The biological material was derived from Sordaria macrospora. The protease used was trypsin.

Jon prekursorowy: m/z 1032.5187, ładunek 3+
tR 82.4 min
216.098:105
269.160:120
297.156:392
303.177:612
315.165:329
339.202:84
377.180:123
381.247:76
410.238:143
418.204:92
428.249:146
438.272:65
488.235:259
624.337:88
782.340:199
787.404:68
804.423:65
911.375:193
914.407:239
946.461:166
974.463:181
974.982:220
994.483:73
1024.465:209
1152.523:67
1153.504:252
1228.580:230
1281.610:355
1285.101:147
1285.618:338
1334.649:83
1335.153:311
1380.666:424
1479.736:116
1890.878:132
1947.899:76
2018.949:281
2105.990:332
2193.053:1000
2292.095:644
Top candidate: GASVIVNYVSSAGPANEVVKEIESYNN(deam)GAR [98%]
Modified residues: deamidation on N27
Theoretical neutral mass: 3094.5207 Da
Bonds covered: 18 of 29
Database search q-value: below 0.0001
Organism: Sordaria macrospora
Measured neutral mass: 3094.534 Da
Order taken from the database: G1-S3, N7-Y8, G13-E17, S24-N26, G28-R30
Labelled peaks:
* 303.177 = y3
* 418.204 = y4
* 782.340 = y7
* 911.375 = y8
* 1024.465 = y9
* 1153.504 = y10
* 1281.610 = y11
* 1380.666 = y12
* 1479.736 = y13
* 974.463 = y18^2
* 2018.949 = y19
* 2105.990 = y20
* 2193.053 = y21
* 2292.095 = y22
* 1285.101 = y24^2
* 1334.649 = y25^2
* 216.098 = b3
* 315.165 = b4
* 428.249 = b5
* 804.423 = b8
* 297.156 = b4-18
* 410.238 = b5-18
* 624.337 = b7-17
* 787.404 = b8-17
* 1285.618 = b14-17
* 377.180 = internal-VNY